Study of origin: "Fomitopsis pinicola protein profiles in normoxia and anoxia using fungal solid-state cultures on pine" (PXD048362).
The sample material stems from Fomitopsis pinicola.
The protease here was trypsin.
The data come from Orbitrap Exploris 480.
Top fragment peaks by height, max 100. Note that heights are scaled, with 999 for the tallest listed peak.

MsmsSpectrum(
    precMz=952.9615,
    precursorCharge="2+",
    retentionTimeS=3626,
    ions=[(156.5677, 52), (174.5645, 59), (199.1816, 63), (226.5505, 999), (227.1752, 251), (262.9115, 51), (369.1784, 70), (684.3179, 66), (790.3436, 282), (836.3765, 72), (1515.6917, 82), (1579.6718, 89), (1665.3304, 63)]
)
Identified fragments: y8 at 836.3765 | y15 at 1579.6718 | y15++ at 790.3436 | b2 at 227.1752 | a2 at 199.1816 | internal PGVD at 369.1784
Candidate: ILVPGVDEM(+15.99)VSAASDEEK
Match probability: 0.60
Runners-up: anything else 0.40
Observed mass: 1903.908 Da